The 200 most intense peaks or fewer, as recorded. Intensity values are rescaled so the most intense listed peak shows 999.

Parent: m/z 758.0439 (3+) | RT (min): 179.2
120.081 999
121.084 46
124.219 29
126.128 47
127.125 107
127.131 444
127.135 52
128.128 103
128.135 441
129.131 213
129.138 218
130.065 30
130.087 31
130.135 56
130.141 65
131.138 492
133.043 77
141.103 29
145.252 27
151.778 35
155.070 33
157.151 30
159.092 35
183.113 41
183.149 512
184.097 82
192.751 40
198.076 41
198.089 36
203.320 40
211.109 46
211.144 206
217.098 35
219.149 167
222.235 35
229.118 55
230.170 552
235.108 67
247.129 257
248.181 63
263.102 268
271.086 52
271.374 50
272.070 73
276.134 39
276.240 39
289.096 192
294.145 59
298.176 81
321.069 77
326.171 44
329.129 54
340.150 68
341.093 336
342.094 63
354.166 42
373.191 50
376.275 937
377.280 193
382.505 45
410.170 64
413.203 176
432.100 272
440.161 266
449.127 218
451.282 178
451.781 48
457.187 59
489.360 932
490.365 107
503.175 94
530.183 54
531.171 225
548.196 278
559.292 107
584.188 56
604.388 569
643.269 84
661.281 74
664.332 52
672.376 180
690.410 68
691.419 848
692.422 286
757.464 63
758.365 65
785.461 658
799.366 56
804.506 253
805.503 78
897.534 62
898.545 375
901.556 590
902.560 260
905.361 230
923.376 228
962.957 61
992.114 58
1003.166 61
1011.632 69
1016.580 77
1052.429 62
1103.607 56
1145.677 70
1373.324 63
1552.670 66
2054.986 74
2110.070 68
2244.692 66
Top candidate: QC[+57.0215]C[+57.0215]VLFDFVSDPLSDLK[+229.1629]
Est. probability: 99%
Other possibilities: none
Monoisotopic mass: 2271.1118 Da | Mass error: -0.9 ppm | Bond coverage: 13 of 16 | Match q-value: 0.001 | Neutral mass: 2271.110 Da | Residues the ladder does not order: Q1-C2, F6-D7, F8-V9
Peak labels:
m/z 120.081: Imm-F
m/z 376.275: y1
m/z 489.360: y2
m/z 691.419: y4
m/z 901.556: y6
m/z 604.388: y3
m/z 230.170: tag ion
m/z 183.149: int PL-CO
m/z 131.138: tag reporter
m/z 127.131: tag reporter
m/z 128.135: tag reporter
m/z 692.422: y4 13C
m/z 548.196: b4
m/z 432.100: b3-NH3
m/z 263.102: int FD
m/z 902.560: y6 13C
m/z 804.506: y5
m/z 905.361: b7-H2O
m/z 923.376: b7
m/z 531.171: b4-NH3
m/z 129.138: tag reporter
m/z 449.127: b3
m/z 129.131: tag reporter
m/z 211.144: int PL
m/z 377.280: y1 13C
m/z 289.096: b2
m/z 451.282: y6²⁺
m/z 413.203: int SDPL
m/z 490.365: y2 13C
m/z 127.125: tag reporter
m/z 128.128: tag reporter
m/z 643.269: b5-H2O
m/z 298.176: int PLS
m/z 805.503: y5 13C
m/z 1016.580: y7
m/z 133.043: Imm-C(cam)
m/z 321.069: int C[+57.0215]C[+57.0215]
m/z 661.281: b5
m/z 272.070: b2-NH3
m/z 235.108: int FD-CO
m/z 130.141: tag reporter
m/z 410.170: int FDF
m/z 1052.429: b8-H2O
m/z 130.135: tag reporter
m/z 1103.607: y8
m/z 229.118: int DL
m/z 530.183: b4-H2O
m/z 127.135: tag reporter
m/z 271.086: b2-H2O
m/z 373.191: int C[+57.0215]VL
m/z 451.781: y6²⁺ 13C
m/z 126.128: tag reporter
m/z 121.084: Imm-F 13C
m/z 326.171: int DPL

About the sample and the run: This one is from Homo sapiens. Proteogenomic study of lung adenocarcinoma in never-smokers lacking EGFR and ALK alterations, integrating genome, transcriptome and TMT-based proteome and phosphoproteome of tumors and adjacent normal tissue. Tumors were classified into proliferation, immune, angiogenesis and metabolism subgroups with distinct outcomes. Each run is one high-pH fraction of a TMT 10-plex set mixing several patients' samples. Sample details: material: lung tissue; clinical group: never-smoker lung adenocarcinoma without EGFR or ALK alteration; extract: tryptic peptides, high-pH reversed-phase fraction, global proteome; fraction: 13. Proteins were proteolysed with trypsin. Mass spectrometer Q Exactive, fragmentation HCD.